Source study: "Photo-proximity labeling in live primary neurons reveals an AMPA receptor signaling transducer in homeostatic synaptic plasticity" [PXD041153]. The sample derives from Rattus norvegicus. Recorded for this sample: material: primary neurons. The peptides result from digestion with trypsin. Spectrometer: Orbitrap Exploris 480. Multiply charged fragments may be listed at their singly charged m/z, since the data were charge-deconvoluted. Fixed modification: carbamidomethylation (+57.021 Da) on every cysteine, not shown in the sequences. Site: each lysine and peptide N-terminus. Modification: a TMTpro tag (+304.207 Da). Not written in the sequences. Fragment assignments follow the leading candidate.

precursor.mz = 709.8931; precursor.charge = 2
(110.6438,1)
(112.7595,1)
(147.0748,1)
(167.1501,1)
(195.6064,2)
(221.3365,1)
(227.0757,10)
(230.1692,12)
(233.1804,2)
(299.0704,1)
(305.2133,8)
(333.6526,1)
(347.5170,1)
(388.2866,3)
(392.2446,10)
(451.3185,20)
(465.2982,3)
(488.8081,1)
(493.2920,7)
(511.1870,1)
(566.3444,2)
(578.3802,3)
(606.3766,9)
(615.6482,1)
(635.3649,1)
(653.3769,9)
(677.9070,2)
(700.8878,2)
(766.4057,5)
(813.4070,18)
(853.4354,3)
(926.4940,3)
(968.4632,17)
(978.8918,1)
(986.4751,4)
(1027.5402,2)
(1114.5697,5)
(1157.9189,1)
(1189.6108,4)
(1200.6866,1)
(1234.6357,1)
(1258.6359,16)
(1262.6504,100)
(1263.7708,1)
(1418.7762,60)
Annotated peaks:
- cleaved tag, 305.2133
- b_1, 392.2446
- y_1, 451.3185
- a_2, 465.2982
- b_2, 493.2920
- y_2, 566.3444
- a_3, 578.3802
- b_3, 606.3766
- y_3-H2O, 635.3649
- y_3, 653.3769
- prec-H2O++, 700.8878
- b_4, 766.4057
- y_4, 813.4070
- b_5, 853.4354
- y_5, 926.4940
- b_6, 968.4632
- y_6, 1027.5402
- prec, 1418.7762
Possible sequences:
- STICSDK | near certain, 99%
PTMs: only the fixed ones; Theoretical neutral mass: 1417.7732 Da; Explained intensity: 50%; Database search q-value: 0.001; Neutral mass: 1417.772 Da; Residues whose order the peaks leave open: none